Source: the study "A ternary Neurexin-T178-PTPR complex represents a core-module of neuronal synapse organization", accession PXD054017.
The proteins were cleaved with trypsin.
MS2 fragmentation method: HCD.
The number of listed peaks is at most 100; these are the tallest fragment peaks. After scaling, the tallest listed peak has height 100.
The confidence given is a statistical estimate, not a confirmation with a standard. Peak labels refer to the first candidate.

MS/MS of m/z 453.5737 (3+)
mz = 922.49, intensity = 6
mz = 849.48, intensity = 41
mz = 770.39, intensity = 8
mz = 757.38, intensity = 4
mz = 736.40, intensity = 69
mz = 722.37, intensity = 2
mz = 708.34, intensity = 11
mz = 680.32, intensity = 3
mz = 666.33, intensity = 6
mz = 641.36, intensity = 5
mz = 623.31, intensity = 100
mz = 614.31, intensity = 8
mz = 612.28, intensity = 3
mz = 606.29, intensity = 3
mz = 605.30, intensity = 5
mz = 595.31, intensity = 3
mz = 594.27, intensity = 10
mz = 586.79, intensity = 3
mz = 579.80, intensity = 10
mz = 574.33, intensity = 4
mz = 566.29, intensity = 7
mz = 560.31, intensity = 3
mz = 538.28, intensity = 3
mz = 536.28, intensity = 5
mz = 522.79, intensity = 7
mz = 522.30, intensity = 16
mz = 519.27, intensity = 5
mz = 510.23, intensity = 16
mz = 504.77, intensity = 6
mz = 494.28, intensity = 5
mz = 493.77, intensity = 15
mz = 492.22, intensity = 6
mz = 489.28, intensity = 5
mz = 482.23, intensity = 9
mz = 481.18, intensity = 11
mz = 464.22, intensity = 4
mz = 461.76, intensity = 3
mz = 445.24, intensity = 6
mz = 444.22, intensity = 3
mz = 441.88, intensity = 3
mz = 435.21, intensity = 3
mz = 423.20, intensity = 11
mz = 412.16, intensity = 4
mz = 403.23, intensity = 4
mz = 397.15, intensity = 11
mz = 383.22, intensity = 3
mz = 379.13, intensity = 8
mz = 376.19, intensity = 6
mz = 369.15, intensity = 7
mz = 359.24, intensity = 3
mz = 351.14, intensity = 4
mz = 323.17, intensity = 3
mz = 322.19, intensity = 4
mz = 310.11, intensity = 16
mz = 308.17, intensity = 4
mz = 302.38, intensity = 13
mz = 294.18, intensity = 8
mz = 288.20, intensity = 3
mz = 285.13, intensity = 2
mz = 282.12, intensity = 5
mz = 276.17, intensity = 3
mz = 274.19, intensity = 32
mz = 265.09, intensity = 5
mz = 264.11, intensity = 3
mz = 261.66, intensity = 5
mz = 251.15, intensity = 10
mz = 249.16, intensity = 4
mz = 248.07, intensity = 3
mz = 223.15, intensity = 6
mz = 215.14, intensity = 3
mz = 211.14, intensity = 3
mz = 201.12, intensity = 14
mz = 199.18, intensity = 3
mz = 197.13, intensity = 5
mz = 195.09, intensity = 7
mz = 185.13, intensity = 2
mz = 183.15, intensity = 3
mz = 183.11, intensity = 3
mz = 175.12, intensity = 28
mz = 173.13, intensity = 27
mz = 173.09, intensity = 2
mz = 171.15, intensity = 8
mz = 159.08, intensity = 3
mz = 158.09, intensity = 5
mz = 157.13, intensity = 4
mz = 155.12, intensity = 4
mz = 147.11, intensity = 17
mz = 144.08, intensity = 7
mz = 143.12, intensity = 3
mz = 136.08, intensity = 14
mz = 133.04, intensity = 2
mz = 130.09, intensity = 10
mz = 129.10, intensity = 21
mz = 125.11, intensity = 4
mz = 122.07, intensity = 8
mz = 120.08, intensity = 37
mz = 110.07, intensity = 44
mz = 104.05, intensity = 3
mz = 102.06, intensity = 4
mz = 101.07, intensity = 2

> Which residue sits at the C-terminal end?
Arginine (R)

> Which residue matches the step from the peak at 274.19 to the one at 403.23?
It works out to 129.04, which fits glutamate (E) (residue mass 129.04).

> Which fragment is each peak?
- 102.06: immonium E
- 110.07: immonium H
- 136.08: immonium Y
- 158.09: y1-NH3
- 173.13: a2
- 175.12: y1
- 183.11: b2-H2O
- 195.09: GH internal
- 201.12: b2
- 223.15: HL-CO internal
- 251.15: HL internal
- 274.19: y2
- 308.17: GHL internal
- 310.11: N[+0.9840]GH internal
- 397.15: SN[+0.9840]GH internal
- 403.23: y3
- 423.20: N[+0.9840]GHL internal
- 482.23: a5
- 492.22: b5-H2O
- 493.77: y8(2+)
- 494.28: y8(2+) isotope
- 510.23: b5
- 566.29: y4
- 579.80: y10(2+)
- 595.31: a6
- 605.30: b6-H2O
- 606.29: b6-NH3
- 614.31: y11-H2O(2+)
- 623.31: b6
- 736.40: b7
- 849.48: y7

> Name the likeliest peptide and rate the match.
LSN[+0.9840]GHLLGYEVR 0.99

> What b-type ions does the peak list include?
b2, b5, b6 and b7.